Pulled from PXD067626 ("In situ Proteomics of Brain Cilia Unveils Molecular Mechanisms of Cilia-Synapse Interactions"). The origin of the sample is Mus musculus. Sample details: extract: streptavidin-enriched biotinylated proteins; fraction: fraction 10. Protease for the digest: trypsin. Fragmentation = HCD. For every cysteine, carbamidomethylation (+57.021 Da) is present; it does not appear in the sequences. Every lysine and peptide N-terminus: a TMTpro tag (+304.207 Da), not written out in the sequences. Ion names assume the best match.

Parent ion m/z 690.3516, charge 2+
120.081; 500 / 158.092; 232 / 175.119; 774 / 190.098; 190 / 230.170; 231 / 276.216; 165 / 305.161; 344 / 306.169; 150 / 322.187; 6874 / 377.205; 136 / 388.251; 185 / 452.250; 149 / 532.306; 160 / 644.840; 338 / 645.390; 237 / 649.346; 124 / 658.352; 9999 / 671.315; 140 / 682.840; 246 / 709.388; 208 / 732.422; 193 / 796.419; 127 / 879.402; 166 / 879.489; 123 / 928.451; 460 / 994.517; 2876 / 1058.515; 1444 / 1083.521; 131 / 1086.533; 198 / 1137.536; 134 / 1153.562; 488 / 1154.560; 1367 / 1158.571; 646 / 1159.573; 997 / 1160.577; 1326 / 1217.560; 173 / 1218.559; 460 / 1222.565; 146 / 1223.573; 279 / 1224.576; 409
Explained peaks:
* 175.119 = y1 +R
* 322.187 = y2 +F
* 671.315 = y5 +SFD
* 928.451 = y8 +GSI
* 452.250 = b1 +M[+15.9949]
* 709.388 = b4 +GSI
* 796.419 = b5 +S
* 1058.515 = b7 +FD
* 158.092 = y1-NH3
* 305.161 = y2-NH3
* 532.306 = b3-CH4SO
* 645.390 = b4-CH4SO
* 732.422 = b5-CH4SO
* 879.489 = b6-CH4SO
* 994.517 = b7-CH4SO
* 658.352 = p-CH4SO²⁺
* 120.081 = immonium F
Best match: M[+15.9949]GSISFDFR, 0.99
Mods: oxidation on M1; Chemical formula: C55[13C]7H95N13[15N]2O18S; Matched intensity: 74%; Backbone bonds with an ion: 5 of 8; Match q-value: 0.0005; Measured neutral mass: 1378.689 Da